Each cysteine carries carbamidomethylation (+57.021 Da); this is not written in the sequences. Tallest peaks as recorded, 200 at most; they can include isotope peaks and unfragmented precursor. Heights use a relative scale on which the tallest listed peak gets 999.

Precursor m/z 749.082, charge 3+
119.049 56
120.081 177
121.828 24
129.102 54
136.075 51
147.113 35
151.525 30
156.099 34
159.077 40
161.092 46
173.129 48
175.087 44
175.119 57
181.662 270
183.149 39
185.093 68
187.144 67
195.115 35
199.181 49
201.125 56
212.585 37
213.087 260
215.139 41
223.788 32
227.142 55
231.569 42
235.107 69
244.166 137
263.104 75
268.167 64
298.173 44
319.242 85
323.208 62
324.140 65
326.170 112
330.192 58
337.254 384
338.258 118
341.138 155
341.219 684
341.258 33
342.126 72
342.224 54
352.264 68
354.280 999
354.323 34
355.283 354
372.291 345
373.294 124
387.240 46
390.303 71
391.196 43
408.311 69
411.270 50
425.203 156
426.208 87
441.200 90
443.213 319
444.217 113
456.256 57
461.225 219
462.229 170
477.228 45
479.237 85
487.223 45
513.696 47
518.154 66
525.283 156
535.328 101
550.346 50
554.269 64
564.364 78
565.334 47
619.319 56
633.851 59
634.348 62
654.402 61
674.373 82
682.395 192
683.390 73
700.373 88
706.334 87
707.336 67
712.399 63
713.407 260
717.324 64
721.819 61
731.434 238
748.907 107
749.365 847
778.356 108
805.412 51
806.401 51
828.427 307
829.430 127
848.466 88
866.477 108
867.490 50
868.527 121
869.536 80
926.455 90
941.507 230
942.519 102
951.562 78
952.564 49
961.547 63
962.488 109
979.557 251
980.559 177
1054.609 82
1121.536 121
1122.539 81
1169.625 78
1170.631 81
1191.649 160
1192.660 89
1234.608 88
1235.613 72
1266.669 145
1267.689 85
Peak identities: 120.081 = imm. F, 129.102 = y1-H2O, 147.113 = y1, 227.142 = y2-NH3, 244.166 = y2, 268.167 = internal PGL, 323.208 = y3-H2O, 326.170 = internal LPD, 341.219 = y3, 342.224 = y3 isotope, 525.283 = y4-H2O, 535.328 = internal PGLPGL, 565.334 = internal PGLPSL, 633.851 = y11^2+, 634.348 = y11^2+ isotope, 654.402 = a7, 682.395 = b7, 713.407 = y6, 828.427 = y7, 829.430 = y7 isotope, 848.466 = b9-H2O, 866.477 = b9, 941.507 = y8, 961.547 = b10-H2O, 979.557 = b10, 980.559 = b10 isotope, 1054.609 = y9, 1169.625 = y10, 1170.631 = y10 isotope, 1191.649 = b12, 1192.660 = b12 isotope, 1266.669 = y11
Leading candidate: FPGLPGLPSLPDIIDGLW[Oxidation]PPK
Confidence in the match: 75%
Next best: none close
Measured neutral mass: 2244.224 Da

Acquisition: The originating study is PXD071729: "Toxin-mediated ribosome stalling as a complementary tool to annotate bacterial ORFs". This sample is of Mycobacterium tuberculosis H37Rv origin. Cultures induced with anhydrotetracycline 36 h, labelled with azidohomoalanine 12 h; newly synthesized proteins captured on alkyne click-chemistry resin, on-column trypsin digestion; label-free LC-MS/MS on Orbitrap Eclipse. Digest: trypsin. Measured on Orbitrap Eclipse.